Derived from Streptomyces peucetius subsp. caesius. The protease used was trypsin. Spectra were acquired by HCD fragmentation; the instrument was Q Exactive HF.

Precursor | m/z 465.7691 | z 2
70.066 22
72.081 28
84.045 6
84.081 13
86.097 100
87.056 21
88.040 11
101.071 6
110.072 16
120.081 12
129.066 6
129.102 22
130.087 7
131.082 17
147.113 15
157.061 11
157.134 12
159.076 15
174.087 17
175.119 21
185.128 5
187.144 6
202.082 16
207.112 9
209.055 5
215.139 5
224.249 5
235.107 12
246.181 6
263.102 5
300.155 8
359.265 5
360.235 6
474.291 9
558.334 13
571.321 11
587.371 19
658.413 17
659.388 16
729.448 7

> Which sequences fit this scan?
NSAALDLVK (99%)

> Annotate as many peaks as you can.
147.113: y1, 246.181: y2, 359.265: y3, 474.291: y4, 587.371: y5, 658.413: y6, 729.448: y7, 202.082: b2, 129.102: y1-18, 130.087: y1-17, 87.056: a1, 174.087: a2, 131.082: internal SA-28, 157.134: internal AL-28, 159.076: internal SA, 185.128: internal AL, 300.155: internal ALD, 72.081: imm V, 84.081: imm K-17, 86.097: imm L/I, 88.040: imm D

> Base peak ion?
m/z 86.097: imm L/I, the immonium ion of leucine or isoleucine.

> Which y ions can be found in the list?
y1, y2, y3, y4, y5, y6 and y7.

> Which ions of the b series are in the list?
b2.